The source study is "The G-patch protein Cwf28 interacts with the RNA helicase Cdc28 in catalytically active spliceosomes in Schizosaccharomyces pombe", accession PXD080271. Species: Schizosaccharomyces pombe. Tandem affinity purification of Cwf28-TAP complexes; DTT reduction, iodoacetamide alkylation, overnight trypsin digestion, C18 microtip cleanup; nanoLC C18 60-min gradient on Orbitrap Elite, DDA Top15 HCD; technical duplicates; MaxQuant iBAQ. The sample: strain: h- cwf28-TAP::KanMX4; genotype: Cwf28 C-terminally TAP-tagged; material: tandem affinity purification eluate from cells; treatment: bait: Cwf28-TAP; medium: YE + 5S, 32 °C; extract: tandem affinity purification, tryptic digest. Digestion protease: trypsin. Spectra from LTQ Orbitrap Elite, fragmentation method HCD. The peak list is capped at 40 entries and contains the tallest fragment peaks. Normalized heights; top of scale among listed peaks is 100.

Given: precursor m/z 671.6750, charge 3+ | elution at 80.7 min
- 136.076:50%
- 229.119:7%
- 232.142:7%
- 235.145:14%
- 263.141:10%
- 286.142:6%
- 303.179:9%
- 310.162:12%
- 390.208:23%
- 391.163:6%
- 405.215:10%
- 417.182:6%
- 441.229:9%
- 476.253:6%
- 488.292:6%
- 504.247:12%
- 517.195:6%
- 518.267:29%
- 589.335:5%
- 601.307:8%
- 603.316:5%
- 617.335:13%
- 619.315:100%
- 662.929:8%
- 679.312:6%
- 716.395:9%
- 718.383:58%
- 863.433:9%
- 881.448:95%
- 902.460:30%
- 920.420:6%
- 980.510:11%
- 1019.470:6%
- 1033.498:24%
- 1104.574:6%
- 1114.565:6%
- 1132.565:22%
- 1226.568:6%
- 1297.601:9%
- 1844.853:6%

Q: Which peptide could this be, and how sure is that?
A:
1. LDGFALVADMVYVTQSAGR: 99%

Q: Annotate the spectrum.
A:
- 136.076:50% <imm. Y>
- 229.119:7% <b2>
- 232.142:7% <y2>
- 235.145:14% <?>
- 263.141:10% <?>
- 286.142:6% <b3>
- 303.179:9% <y3>
- 310.162:12% <y6++>
- 390.208:23% <y4>
- 391.163:6% <DGFA internal>
- 405.215:10% <?>
- 417.182:6% <VADM internal>
- 441.229:9% <y8++>
- 476.253:6% <a5>
- 488.292:6% <?>
- 504.247:12% <b5>
- 517.195:6% <?>
- 518.267:29% <y5>
- 589.335:5% <a6>
- 601.307:8% <y6-H2O>
- 603.316:5% <?>
- 617.335:13% <b6>
- 619.315:100% <y6>
- 662.929:8% <?>
- 679.312:6% <?>
- 716.395:9% <b7>
- 718.383:58% <y7>
- 863.433:9% <y8-H2O>
- 881.448:95% <y8>
- 902.460:30% <b9>
- 920.420:6% <?>
- 980.510:11% <y9>
- 1019.470:6% <?>
- 1033.498:24% <b10>
- 1104.574:6% <a11>
- 1114.565:6% <b11-H2O>
- 1132.565:22% <b11>
- 1226.568:6% <y11>
- 1297.601:9% <y12>
- 1844.853:6% <?>

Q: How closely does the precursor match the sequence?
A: theoretical_mz=671.6752; error=-0.3 ppm.

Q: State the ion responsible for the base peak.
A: Ion: y6. m/z: 619.315. Corresponds to the last 6 residues (TQSAGR), charge 1+.

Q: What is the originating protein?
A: Pre-mRNA-splicing factor brr2 (brr2, Q9UT24), residues 1110 to 1128.